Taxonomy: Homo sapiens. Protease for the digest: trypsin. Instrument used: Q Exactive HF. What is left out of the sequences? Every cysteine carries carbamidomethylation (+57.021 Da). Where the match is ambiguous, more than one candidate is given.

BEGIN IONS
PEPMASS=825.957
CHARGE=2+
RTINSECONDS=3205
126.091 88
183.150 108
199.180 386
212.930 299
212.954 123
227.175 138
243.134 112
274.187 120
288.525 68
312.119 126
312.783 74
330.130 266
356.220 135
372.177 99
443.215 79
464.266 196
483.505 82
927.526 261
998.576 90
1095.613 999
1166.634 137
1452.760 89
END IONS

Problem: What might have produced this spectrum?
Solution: IIEEAPAPGIK(+42.01)SEVR (99%)

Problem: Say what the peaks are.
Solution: immonium K(ac)-NH3 = 126.091; a2 = 199.180; b2 = 227.175; int. IE = 243.134; y2 = 274.187; int. EEA-H2O = 312.119; int. EEA = 330.130; b3 = 356.220; int. IEE = 372.177; int. IEEA = 443.215; y8^2 = 464.266; y8 = 927.526; y10 = 1095.613

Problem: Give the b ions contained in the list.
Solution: b2 and b3.

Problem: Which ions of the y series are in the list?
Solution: y2, y8 and y10.